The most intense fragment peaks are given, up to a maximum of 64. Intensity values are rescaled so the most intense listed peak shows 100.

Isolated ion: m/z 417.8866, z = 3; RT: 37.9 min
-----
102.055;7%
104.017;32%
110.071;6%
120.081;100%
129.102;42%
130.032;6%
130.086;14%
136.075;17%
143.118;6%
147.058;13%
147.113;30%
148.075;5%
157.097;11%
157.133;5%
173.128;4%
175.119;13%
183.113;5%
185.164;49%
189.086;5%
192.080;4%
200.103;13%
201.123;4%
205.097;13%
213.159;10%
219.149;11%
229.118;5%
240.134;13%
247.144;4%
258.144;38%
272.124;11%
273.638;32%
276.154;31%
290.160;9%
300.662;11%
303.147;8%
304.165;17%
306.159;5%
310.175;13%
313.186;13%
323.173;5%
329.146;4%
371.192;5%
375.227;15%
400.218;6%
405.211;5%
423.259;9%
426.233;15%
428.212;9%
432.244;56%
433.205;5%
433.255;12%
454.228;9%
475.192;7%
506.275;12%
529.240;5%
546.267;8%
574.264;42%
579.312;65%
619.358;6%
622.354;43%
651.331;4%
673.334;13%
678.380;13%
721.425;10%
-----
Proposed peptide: C[Propionamide]KDGVVFGVEK 99%
Molecular formula: C55H90N14O17S; Calculated monoisotopic mass: 1250.6329 Da; Share of listed intensity explained: 59%; Protein: Proteasome subunit alpha type-3 (PSMA3, P25788); Protein positions: 42-52; Organism: Homo sapiens
Explained peaks:
immonium F: 120.081
y_5: 579.312
y_4: 432.244
b_5: 574.264
y_1-H2O: 129.102
y_2-H2O: 258.144
y_2: 276.154
y_1: 147.113
int(VFG): 304.165
y_3: 375.227
y_1-NH3: 130.086
a_1: 147.058
y_6: 678.380
b_6: 673.334
int(FG): 205.097
int(GV): 157.097
int(DGV): 272.124
int(VF-CO): 219.149
y_5²⁺: 290.160
a_5: 546.267
b_2: 303.147
immonium E: 102.055
b_4: 475.192
int(KDGV): 400.218
int(VE): 229.118
int(FGVE): 433.205
int(DGVV): 371.192
int(VF): 247.144
int(VE-CO): 201.123

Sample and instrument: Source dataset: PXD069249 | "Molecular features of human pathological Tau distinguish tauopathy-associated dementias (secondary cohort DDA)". The sample was sourced from Homo sapiens. Experimental condition: material: brain tissue, Brodmann area 39; extract: sarkosyl-insoluble fraction; clinical group: corticobasal degeneration. Protein digestion was performed with trypsin. MS2 spectra: HCD, acquired on Q Exactive HF.